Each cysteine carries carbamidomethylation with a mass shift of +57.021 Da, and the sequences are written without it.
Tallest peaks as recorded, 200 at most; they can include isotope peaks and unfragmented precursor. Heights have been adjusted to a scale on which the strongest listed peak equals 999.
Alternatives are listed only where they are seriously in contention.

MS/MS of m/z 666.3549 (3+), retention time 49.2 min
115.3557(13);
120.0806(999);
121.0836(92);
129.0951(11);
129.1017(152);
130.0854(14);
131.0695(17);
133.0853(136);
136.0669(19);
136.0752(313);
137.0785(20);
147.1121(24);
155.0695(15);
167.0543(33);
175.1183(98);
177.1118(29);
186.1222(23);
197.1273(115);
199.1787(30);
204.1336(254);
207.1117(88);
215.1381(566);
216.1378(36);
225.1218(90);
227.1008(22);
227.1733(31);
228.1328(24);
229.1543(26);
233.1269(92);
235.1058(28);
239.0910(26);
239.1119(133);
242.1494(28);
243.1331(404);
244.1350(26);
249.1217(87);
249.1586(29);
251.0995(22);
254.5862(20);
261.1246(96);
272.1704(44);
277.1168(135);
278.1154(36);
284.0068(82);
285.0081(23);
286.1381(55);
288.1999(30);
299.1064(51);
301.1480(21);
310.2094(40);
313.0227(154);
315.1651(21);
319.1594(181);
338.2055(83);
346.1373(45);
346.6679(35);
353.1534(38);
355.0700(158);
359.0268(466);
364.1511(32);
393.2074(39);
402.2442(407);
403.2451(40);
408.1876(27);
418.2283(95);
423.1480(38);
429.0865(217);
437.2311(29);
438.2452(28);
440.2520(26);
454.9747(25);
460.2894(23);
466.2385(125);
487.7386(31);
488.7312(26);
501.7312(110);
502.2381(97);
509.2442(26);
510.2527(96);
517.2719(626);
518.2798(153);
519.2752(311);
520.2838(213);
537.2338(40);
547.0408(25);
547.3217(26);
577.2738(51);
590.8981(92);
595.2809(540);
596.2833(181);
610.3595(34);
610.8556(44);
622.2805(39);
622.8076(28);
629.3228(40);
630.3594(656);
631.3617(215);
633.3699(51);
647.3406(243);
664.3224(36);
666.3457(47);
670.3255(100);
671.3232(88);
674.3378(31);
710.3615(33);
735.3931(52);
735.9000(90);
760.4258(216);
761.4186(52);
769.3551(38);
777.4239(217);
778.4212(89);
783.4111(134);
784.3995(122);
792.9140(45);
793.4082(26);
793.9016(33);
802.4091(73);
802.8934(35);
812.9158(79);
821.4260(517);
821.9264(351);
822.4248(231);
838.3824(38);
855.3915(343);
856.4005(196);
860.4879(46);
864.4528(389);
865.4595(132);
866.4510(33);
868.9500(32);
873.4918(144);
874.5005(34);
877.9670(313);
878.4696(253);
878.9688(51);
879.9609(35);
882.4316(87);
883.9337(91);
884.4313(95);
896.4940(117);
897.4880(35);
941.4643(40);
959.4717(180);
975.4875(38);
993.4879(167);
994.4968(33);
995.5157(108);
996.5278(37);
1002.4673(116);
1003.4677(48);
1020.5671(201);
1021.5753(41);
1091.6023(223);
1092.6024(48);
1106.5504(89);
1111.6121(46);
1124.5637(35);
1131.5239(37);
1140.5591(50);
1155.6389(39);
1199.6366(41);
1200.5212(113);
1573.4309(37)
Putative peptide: ELIGDYSKAFLLQTVDGK
Confidence in the match: 0.99
Species: Homo sapiens
Measured neutral mass: 1996.043 Da
Residues whose order the peaks leave open: E1-L2, Y6-S7
Marked peaks:
- 147.11: y1
- 204.13: y2
- 319.16: y3
- 418.23: y4
- 519.28: y5
- 647.34: y6
- 760.43: y7
- 873.49: y8
- 1020.57: y9
- 1091.60: y10
- 610.36: y11^2
- 735.39: y13^2
- 792.91: y14^2
- 821.43: y15^2
- 877.97: y16^2
- 243.13: b2
- 1124.56: b10
- 129.10: y1-H2O
- 130.09: y1-NH3
- 186.12: y2-H2O
- 301.15: y3-H2O
- 629.32: y6-H2O
- 315.17: y6-H2O^2
- 784.40: y14-NH3^2
- 812.92: y15-NH3^2
- 868.95: y16-H2O^2
- 225.12: b2-H2O
- 338.21: b3-H2O
- 510.25: b5-H2O
- 959.47: b9-H2O
- 1106.55: b10-H2O
- 215.14: a2
- 199.18: int LI-CO
- 227.17: int LI
- 242.15: int LQ
- 251.10: int YS
- 286.14: int IGD
- 423.15: int GDYS
- 460.29: int KAFL
- 120.08: imm(F)
- 136.08: imm(Y)
- 121.08: imm(F) M+1
- 137.08: imm(Y) M+1
- 244.14: b2 M+1
- 610.86: y11^2 M+1
- 735.90: y13^2 M+1
- 821.93: y15^2 M+1
- 822.42: y15^2 M+2
- 874.50: y8 M+1
- 878.47: y16^2 M+1
- 878.97: y16^2 M+2
- 1021.58: y9 M+1
- 1092.60: y10 M+1

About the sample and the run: Derived from Homo sapiens. The enzyme used for digestion was trypsin. The spectra were recorded with HCD fragmentation.